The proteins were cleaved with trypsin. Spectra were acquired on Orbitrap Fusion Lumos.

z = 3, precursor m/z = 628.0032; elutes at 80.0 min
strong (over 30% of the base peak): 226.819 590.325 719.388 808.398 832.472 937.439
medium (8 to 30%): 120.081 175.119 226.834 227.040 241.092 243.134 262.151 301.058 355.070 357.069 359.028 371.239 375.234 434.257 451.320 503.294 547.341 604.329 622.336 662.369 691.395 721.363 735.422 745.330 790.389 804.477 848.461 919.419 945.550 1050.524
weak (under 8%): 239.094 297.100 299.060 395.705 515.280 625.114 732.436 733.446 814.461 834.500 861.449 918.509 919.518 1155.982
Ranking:
  [TMTpro]-EIN[Deamidated]GLIESMSQISR: 99%
Modified residues: a TMTpro tag on the N-terminus and deamidation on N3; Chemical formula: C73[13C]7H137N19[15N]2O28S; Monoisotopic mass: 1880.9838 Da; Precursor mass error: +2.1 ppm; Matched intensity: 61%; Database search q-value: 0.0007; Protein: Chemotaxis protein (B9G79_03120, A0A1Z3N586); Order not fixed by the main ion series: none
Annotation:
832.47 b5
719.39 b4
937.44 y8
808.40 y7
590.33 y5
804.48 a5
434.26 b1
721.36 y6
547.34 b2
662.37 b3
1050.52 y9
262.15 y2
790.39 y7-H2O
175.12 y1
375.23 y3
691.40 a4
503.29 y4
243.13 internal-IE
945.55 b6
814.46 b5-H2O